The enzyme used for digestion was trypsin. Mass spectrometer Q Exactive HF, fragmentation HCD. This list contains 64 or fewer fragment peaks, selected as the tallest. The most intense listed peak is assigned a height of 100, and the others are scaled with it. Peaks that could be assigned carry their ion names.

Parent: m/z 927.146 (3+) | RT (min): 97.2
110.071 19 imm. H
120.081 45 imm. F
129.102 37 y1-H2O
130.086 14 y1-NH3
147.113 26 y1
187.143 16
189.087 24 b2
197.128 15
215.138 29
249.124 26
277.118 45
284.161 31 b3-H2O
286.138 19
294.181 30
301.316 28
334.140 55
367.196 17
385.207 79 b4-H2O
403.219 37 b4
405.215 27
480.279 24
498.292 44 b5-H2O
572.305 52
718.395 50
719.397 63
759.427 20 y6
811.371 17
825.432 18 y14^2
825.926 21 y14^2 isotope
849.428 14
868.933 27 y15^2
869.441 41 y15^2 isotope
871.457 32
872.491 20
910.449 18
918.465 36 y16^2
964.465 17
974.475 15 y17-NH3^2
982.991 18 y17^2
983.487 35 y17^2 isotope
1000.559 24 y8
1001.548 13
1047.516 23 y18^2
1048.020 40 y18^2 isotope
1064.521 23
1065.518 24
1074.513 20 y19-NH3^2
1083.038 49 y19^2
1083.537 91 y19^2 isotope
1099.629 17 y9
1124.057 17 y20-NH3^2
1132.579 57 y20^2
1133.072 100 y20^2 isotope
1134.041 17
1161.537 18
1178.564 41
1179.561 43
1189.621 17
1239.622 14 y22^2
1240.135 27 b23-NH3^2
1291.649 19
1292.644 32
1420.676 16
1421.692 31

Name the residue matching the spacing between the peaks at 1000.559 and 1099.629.
Taking the difference yields 99.070, in agreement with valine (V), residue mass 99.068.

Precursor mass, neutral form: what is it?
2778.416 Da. Working: subtract the proton mass 1.00728 from the m/z, then multiply by 3.

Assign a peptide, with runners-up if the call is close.
STITIVAEEVSGTNDYVQLTFRAHK
Certainty: very strong, 99%

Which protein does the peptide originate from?
Copine-6 (Cpne6, Q9Z140), residues 138 to 162.

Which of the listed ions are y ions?
y1, y6, y8, y9, y14, y15, y16, y17, y18, y19, y20 and y22.

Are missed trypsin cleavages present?
1 found, after R22.